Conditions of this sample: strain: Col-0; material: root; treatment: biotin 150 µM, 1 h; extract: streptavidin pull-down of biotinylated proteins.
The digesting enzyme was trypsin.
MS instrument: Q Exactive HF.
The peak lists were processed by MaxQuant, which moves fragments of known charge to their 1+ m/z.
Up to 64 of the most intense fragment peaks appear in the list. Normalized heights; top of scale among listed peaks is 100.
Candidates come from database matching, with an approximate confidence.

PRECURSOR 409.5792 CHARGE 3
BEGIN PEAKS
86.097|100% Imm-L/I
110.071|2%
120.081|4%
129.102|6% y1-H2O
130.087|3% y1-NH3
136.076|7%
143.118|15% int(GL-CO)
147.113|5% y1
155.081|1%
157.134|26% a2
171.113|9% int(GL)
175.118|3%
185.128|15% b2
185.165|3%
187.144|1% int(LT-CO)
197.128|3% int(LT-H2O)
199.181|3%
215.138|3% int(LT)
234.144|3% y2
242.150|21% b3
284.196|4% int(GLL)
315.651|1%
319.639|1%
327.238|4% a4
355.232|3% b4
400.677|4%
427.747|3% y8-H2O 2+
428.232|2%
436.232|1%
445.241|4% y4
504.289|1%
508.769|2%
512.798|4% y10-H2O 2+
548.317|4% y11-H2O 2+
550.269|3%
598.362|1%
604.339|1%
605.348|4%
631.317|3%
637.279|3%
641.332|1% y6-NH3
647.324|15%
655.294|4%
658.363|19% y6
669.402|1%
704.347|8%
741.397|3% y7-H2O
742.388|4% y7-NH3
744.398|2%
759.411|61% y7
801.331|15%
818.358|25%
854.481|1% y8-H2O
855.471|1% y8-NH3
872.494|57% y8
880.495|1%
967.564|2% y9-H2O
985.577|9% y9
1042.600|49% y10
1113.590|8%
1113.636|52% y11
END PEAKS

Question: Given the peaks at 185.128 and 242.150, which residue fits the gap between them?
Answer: Here the gap is 57.022, a match for glycine (G) with its residue mass of 57.021.

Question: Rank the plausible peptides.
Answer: {"IAGLLTGRPNSK": 0.99}

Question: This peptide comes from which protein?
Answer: Phenylalanine ammonia-lyase 4 (PAL4, Q9SS45), residues 204 to 215; number of other genes with the same peptide: 6.

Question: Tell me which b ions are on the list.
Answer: b2, b3 and b4.

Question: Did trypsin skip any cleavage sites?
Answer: Missed cleavages: none.

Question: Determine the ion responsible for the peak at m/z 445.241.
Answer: The peak at m/z 445.241 is the ion y4, which here means the last 4 residues (PNSK), charge 1+.